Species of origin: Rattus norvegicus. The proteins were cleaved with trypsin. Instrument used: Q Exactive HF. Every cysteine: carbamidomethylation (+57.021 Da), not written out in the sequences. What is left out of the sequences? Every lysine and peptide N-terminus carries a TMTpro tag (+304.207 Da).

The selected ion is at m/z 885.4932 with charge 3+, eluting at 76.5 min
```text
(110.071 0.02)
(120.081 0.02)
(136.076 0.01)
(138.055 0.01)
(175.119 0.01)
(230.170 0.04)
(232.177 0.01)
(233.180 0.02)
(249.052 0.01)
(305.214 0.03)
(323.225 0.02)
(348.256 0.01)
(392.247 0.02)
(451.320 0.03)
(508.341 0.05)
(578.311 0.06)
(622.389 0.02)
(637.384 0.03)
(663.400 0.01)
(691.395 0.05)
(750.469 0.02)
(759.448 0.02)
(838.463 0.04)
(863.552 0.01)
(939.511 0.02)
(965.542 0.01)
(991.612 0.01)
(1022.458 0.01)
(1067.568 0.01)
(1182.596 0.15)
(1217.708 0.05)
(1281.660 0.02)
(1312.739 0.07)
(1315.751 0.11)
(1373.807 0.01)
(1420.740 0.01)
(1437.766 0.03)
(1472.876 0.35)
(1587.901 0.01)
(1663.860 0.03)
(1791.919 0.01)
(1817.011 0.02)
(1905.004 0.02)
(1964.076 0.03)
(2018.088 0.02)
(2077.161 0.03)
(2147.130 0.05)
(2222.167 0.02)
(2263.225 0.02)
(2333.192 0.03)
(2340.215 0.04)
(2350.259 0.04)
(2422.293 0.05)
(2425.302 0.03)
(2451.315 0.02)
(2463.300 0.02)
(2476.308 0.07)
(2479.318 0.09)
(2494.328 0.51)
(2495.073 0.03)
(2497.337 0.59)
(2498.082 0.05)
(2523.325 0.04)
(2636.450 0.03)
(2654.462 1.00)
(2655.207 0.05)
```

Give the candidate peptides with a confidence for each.
* SGEIFTQDVRPEQLLEGK, probability 0.99

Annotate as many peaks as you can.
ion	m/z
Imm-F	120.08
intact tag	305.21
b1	392.25
y1	451.32
y2	508.34
b3	578.31
y3	637.38
a4	663.40
b4	691.40
y4	750.47
b5	838.46
y5	863.55
b6	939.51
y6	991.61
b7	1067.57
b8	1182.60
y8	1217.71
b9	1281.66
y9	1373.81
b10-NH3	1420.74
b10	1437.77
y10	1472.88
y11	1587.90
b12	1663.86
b13	1791.92
y13	1817.01
b14	1905.00
y14	1964.08
b15	2018.09
y15	2077.16
b16	2147.13
y17	2263.23
prec	2654.46

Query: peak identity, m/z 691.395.
m/z 691.395 is due to b4, that is, the first 4 residues (SGEI), charge 1+.